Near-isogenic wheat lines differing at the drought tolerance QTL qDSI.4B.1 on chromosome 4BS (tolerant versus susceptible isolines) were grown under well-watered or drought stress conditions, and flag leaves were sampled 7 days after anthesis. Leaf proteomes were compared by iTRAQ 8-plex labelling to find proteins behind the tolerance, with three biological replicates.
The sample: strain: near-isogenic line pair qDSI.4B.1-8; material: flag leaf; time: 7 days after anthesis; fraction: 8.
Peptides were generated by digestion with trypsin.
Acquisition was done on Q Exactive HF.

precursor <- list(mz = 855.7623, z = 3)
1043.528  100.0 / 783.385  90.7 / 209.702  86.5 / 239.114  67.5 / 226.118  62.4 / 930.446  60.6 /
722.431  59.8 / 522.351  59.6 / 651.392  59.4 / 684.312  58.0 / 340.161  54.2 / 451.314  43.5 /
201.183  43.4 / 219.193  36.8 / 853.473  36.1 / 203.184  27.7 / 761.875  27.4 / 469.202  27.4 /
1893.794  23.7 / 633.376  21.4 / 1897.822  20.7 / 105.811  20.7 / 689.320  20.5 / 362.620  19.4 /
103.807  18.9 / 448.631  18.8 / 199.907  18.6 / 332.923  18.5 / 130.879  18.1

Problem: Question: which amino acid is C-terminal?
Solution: Lysine (K)

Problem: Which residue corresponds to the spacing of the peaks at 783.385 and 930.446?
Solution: The separation is 147.061, consistent with phenylalanine (F) at residue mass 147.068.

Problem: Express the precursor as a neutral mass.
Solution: Multiplying (m/z − 1.00728) by 3 gives a neutral mass of 2564.265 Da.

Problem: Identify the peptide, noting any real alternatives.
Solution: THTGVGMVFLPQNENSMAEAK(+304.21), probability 99%

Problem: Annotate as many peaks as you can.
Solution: 1043.528 -> b10, 783.385 -> b8, 239.114 -> b2, 226.118 -> internal PQ, 930.446 -> b9, 722.431 -> y4, 522.351 -> y2, 651.392 -> y3, 684.312 -> b7, 340.161 -> b3, 451.314 -> y1, 853.473 -> y5, 761.875 -> y11^2, 469.202 -> internal PQNE, 633.376 -> y3-18, 1897.822 -> b18-17

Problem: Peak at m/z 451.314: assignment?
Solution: The ion y1 accounts for m/z 451.314: the last residue (K), charge 1+.

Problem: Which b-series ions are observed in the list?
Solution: b2, b3, b7, b8, b9 and b10.

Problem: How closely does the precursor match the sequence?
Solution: With a calculated m/z of 855.7629, the error comes to -0.8 ppm.